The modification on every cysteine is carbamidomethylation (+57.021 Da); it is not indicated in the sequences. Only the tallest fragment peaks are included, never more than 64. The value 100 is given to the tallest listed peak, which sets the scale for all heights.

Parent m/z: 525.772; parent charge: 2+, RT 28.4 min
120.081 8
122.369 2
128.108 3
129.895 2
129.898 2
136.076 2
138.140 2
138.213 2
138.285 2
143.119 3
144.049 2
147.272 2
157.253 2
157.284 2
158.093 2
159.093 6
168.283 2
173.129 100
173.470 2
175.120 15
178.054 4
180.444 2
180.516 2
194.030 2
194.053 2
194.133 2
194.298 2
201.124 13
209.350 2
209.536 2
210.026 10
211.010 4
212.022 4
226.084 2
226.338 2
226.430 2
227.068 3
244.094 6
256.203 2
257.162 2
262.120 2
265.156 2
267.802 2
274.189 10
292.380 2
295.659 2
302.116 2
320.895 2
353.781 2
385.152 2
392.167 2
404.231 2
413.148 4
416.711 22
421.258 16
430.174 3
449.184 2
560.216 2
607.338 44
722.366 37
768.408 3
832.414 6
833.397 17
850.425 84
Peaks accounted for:
175.120 → y1
274.189 → y2
421.258 → y3
607.338 → y4
722.366 → y5
850.425 → y6
201.124 → b2
158.093 → y1-NH3
257.162 → y2-NH3
404.231 → y3-NH3
295.659 → y4-NH3 2+
832.414 → y6-H2O
833.397 → y6-NH3
416.711 → y6-H2O 2+
173.129 → a2
244.094 → int QD
302.116 → int DW
430.174 → int QDW
449.184 → int DWF
120.081 → F immonium
159.093 → W immonium
Interpretation: SIQDWFVR, 0.99
PTMs: none
Formula: C49H71N13O13
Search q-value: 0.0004
Neutral mass: 1049.529 Da
Residues whose order the peaks leave open: S1-I2

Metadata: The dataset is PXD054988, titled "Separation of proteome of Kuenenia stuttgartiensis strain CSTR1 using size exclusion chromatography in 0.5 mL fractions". Source organism: Candidatus Kuenenia stuttgartensis. The digestion used trypsin. The spectra come from Orbitrap Fusion, and fragmentation was by HCD.